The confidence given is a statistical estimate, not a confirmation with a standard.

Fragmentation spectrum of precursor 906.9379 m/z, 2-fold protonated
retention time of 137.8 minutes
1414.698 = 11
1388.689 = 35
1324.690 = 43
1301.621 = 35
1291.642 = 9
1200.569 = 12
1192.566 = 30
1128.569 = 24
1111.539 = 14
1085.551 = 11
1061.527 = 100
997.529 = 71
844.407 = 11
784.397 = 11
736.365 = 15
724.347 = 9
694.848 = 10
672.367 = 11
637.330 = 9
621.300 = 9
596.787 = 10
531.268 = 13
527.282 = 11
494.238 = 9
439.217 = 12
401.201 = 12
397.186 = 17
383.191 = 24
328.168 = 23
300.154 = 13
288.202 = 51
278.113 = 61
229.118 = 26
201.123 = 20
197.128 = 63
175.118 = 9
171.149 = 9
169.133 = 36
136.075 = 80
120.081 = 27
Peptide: GGYFPVMPIDSM(ox)VDLR, secure
Modifications: oxidation on M12 | Elemental formula: C81H125N19O24S2 | Theoretical neutral mass: 1811.8586 Da | Precursor mass error: +1.4 ppm | Matched intensity: 77% | Bond coverage: 8 of 15 | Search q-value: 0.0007 | Precursor neutral mass: 1811.861 Da
Peak assignments:
y1+	175.118
y2+	288.202
y6+	736.365
y9+	1061.527
y9++	531.268
y10+	1192.566
y10++	596.787
y11+	1291.642
y12+	1388.689
y12++	694.848
b3+	278.113
b6+	621.300
y6-CH4SO+	672.367
y9-CH4SO+	997.529
y10-CH4SO+	1128.569
y12-CH4SO+	1324.690
internal PV-CO	169.133
internal PV	197.128
internal ID-CO	201.123
internal ID	229.118
internal PVM	328.168
imm. F	120.081
imm. Y	136.075

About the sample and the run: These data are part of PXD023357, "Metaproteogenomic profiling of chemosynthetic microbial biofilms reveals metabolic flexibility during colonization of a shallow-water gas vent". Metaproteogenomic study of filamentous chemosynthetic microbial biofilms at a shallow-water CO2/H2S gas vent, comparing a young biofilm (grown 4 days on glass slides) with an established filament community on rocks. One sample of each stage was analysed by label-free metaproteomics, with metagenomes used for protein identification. Experimental condition: organism: microbial mat metagenome (Epsilon- and Gammaproteobacteria); material: filamentous microbial biofilm; setting: shallow-water marine gas vent, about 3 m depth; extract: total protein, Laemmli buffer and urea, in-gel trypsin digest; method: label-free nanoLC-MS/MS, C18, Q Exactive HF, data-dependent acquisition. enzyme=trypsin.